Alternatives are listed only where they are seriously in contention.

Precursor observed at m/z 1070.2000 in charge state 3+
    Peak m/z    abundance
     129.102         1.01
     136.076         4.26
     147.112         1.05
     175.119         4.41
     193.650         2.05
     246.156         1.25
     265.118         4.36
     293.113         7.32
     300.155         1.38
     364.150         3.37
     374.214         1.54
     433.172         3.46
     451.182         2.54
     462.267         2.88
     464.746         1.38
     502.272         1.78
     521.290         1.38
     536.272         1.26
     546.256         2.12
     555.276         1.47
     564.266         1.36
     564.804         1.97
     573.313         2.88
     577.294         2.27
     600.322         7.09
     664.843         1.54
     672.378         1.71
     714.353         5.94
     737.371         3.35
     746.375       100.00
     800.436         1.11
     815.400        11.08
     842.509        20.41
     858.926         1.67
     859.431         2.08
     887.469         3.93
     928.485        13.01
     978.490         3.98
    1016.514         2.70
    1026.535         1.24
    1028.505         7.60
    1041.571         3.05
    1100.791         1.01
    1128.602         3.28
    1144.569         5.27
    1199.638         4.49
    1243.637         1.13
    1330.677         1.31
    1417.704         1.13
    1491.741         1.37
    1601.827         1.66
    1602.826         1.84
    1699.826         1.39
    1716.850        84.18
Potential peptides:
- M[Oxidation]QGYMKHATKTAKDALSSVQESQVAQQAR: medium, 65%
- MQGYM[Oxidation]KHATKTAKDALSSVQESQVAQQAR: very low, 30%
These differ only in where the modification sits.
Peak assignments (first sequence):
136.076	immonium Y
175.119	y(1)
246.156	y(2)
300.155	internal-DAL
374.214	y(3)
502.272	y(4)
573.313	y(5)
672.378	y(6)
800.436	y(7)
858.926	y(16)²⁺
859.431	y(16)²⁺ iso1
887.469	y(8)
1016.514	y(9)
1144.569	y(10)
1243.637	y(11)
1330.677	y(12)
1417.704	y(13)
1601.827	y(15)
1602.826	y(15) iso1
1699.826	y(16)-NH3
1716.850	y(16)

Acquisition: Source organism: Homo sapiens. Sample details: material: blood plasma; clinical group: obesity; extract: undepleted plasma digest. Peptides were fragmented with HCD.